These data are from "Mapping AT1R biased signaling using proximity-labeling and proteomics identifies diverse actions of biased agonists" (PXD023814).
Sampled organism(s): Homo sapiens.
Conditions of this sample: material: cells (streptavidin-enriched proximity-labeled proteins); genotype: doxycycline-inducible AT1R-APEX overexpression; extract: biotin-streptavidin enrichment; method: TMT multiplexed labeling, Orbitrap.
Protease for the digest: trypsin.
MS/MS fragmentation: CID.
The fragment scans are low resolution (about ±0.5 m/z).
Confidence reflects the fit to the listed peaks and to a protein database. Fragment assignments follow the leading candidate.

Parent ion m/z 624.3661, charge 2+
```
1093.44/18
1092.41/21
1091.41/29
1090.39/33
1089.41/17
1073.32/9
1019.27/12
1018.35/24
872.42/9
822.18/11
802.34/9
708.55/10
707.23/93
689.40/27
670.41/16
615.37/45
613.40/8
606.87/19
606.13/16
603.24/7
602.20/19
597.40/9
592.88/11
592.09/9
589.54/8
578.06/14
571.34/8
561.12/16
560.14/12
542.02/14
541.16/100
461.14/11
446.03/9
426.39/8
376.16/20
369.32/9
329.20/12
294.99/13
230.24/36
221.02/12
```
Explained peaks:
y1 376.16
y3 578.06
y4 707.23
y5 822.18
y6 2+ 461.14
b2 426.39
b3 541.16
b4 670.41
b6 872.42
y3-H2O 560.14
y3-NH3 561.12
precursor-H2O 2+ 615.37
b3 isotope 542.02
Ranked matches:
1. [TMT6plex]-PVDETTK[TMT6plex]	high
Calculated mass: 1246.7175 Da
Precursor mass error: +0.1 ppm
Share of listed intensity explained: 47%
Protein: WD repeat-containing protein 44 (WDR44, Q5JSH3)
Residues: 150-156
Taxon: Homo sapiens